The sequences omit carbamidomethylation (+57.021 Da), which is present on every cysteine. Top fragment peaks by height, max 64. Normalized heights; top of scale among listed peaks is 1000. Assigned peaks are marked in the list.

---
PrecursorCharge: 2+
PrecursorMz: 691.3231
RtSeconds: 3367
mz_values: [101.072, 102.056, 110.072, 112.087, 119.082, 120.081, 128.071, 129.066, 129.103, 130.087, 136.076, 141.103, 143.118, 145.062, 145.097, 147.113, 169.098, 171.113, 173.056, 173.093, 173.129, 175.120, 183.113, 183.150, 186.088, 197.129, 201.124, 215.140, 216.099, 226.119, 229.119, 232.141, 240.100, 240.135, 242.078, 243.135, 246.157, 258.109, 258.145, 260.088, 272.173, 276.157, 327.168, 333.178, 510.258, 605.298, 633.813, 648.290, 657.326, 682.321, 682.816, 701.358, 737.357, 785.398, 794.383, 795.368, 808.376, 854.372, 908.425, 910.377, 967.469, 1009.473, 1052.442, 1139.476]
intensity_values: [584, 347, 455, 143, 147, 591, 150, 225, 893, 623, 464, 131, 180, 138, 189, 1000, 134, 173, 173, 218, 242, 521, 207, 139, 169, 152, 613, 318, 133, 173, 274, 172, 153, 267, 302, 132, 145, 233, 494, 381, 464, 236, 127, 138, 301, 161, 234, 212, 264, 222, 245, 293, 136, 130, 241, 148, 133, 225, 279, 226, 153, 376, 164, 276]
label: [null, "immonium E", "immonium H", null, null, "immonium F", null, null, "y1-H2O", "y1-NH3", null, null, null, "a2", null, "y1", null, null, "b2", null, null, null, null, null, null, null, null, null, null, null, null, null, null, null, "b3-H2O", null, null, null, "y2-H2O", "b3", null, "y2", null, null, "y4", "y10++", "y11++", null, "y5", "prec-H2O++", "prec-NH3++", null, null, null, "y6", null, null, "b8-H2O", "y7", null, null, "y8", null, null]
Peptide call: N(+0.98)GSLTNHFSFEK
Reliability: secure, 99%
PTMs: deamidation on N1
Molecular formula: C61H88N16O21
Error: +0.5 ppm
Source protein: Trifunctional purine biosynthetic protein adenosine-3 (GART, P22102)
Residues: 794-805
Species: Homo sapiens
Residues whose order the peaks leave open: S9-F10

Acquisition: Sample from Homo sapiens. The sample: time: 7 h; method: label-free. Proteins were subjected to digestion with trypsin. Fragmentation used: HCD.